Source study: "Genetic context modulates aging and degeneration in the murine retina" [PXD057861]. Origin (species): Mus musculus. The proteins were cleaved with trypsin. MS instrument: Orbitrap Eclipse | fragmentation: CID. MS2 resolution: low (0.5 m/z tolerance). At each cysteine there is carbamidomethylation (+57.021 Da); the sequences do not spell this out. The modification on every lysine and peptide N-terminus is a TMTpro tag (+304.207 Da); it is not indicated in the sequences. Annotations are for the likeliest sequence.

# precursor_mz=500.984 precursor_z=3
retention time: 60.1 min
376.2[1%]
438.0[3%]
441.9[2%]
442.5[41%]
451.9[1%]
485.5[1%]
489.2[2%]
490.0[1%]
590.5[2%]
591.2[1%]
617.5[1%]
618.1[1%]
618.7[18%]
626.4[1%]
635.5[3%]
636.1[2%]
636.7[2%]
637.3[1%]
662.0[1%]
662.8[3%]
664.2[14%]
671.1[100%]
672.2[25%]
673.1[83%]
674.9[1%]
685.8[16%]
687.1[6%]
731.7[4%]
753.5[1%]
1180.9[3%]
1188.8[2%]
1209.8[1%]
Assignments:
m/z 442.5: y4(2+)
m/z 618.7: b3
m/z 664.2: b6(2+)
m/z 731.7: b4
Sequence: ALEIYKR
Conf.: fair
Measured neutral mass: 1499.930 Da